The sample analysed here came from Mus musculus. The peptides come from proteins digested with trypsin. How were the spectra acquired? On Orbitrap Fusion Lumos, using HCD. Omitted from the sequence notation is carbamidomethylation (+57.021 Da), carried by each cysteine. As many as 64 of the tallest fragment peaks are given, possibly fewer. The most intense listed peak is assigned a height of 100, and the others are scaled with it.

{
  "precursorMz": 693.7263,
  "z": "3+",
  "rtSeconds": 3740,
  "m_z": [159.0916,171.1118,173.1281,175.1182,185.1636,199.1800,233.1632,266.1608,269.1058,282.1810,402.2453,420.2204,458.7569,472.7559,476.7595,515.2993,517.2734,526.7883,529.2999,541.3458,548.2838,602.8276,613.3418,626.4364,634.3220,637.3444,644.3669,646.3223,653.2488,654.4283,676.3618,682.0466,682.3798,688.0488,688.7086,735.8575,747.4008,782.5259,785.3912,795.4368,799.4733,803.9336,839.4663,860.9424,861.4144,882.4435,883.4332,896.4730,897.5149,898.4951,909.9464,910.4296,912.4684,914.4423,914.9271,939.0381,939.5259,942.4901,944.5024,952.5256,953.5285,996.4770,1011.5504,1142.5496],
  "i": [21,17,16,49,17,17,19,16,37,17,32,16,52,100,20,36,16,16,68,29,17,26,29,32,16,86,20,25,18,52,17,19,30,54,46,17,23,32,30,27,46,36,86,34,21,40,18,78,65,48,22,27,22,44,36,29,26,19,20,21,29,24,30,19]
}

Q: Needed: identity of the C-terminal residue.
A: Arginine, symbol R.

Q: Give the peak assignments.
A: y1 = 175.1182; y3 = 402.2453; y4 = 517.2734; y5 = 646.3223; y13^2 = 799.4733; b2 = 269.1058; b7^2 = 420.2204; b8 = 952.5256; b8^2 = 476.7595; b14^2 = 839.4663; b15^2 = 896.4730; y6-NH3 = 785.3912; y8-NH3 = 1011.5504; y15-NH3^2 = 897.5149; b16-NH3^2 = 944.5024; p-NH3^3 = 688.0488

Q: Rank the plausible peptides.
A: MHGRPLFLVLIREDNIR [firm, 99%]

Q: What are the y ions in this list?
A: y1, y3, y4, y5 and y13.